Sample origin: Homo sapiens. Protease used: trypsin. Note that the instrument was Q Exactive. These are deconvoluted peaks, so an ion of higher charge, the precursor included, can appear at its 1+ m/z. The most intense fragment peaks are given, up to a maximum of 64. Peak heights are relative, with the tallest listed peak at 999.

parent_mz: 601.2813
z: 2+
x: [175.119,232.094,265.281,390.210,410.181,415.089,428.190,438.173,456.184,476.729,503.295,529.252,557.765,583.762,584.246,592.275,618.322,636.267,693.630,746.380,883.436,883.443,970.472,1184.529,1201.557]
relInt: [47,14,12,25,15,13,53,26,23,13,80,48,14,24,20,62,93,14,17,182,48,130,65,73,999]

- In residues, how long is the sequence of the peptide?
  It contains 11 residues.

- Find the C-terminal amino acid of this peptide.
  R = arginine.

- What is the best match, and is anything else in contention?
  SGSSHQDLSQR (0.99)

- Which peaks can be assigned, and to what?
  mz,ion
175.119,y1
390.210,y3
503.295,y4
618.322,y5
746.380,y6
883.436,y7
970.472,y8
529.252,y9(2+)
557.765,y10(2+)
232.094,b3
456.184,b5
584.246,b6
476.729,y8-18(2+)
438.173,b5-18
428.190,a5
592.275,parent-18(2+)
1201.557,parent

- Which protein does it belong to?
  Ribose-phosphate pyrophosphokinase 2 (PRPS2, P11908), residues 8 to 18.

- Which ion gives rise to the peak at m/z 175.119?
  The ion observed at m/z 175.119 is y1. It represents the last residue (R), charge 1+.

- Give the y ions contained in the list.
  y1, y3, y4, y5, y6, y7, y8, y9 and y10.

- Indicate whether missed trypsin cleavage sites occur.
  None.